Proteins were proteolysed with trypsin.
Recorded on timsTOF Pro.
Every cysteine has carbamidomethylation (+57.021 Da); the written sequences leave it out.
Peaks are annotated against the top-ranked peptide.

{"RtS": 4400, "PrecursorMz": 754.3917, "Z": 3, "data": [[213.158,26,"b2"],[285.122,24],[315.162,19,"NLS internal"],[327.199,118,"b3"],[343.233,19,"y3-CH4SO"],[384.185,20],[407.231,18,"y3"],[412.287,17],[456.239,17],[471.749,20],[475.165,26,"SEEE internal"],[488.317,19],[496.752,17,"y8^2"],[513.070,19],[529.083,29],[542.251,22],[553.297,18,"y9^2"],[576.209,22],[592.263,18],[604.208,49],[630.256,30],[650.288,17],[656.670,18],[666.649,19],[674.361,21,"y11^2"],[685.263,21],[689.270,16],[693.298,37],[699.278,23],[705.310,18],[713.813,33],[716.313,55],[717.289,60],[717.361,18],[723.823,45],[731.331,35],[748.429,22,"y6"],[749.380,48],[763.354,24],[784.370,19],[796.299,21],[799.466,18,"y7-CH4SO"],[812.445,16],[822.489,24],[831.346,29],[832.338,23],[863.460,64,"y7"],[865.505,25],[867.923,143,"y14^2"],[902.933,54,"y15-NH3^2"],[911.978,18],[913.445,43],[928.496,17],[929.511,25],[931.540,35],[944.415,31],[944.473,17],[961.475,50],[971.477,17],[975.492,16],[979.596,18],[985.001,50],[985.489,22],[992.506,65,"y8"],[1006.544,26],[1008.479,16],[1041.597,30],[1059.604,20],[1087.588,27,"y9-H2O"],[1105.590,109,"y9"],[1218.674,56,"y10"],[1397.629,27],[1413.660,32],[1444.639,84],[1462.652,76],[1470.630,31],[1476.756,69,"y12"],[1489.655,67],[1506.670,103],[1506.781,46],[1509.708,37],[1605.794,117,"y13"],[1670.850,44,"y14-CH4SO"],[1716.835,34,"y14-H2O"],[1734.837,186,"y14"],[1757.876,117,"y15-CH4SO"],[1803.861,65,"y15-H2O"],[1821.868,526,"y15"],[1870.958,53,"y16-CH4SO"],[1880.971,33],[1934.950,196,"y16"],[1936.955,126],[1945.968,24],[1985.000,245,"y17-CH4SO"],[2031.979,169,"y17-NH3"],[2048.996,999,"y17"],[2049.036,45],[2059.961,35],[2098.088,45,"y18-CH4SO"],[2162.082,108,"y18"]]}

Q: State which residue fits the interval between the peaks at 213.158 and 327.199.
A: For a gap of 114.041, the match is asparagine (N), with residue mass 114.043.

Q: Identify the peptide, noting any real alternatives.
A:
1. VINLSEEEEILEDKNVLM(ox)K 0.99

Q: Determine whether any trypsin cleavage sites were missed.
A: Yes; the enzyme missed 1, after K14.

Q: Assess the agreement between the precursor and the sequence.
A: The computed m/z is 754.3909; the error is therefore +1.1 ppm.